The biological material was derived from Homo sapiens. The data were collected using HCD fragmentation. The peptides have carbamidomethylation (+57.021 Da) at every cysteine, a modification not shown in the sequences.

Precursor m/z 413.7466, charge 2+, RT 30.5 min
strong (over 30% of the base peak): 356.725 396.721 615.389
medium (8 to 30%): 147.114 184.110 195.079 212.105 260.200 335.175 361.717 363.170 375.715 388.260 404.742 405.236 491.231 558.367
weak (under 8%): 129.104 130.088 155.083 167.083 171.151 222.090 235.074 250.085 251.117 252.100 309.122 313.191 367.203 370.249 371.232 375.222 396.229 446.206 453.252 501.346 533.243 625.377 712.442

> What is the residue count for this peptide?
It has 8 residues.

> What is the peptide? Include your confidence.
NPGGLQLK
Conf.: almost certain

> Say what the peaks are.
356.725 = y7(2+) | 615.389 = y6 | 260.200 = y2 | 388.260 = y3 | 147.114 = y1 | 405.236 = precursor-17(2+) | 212.105 = b2 | 558.367 = y5 | 404.742 = precursor-18(2+) | 184.110 = a2 | 195.079 = b2-17 | 129.104 = y1-18 | 371.232 = y3-17 | 712.442 = y7 | 130.088 = y1-17 | 370.249 = y3-18 | 501.346 = y4 | 251.117 = b3-18 | 453.252 = int. PGGLQ | 252.100 = b3-17 | 155.083 = int. PG | 309.122 = b4-17

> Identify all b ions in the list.
b2.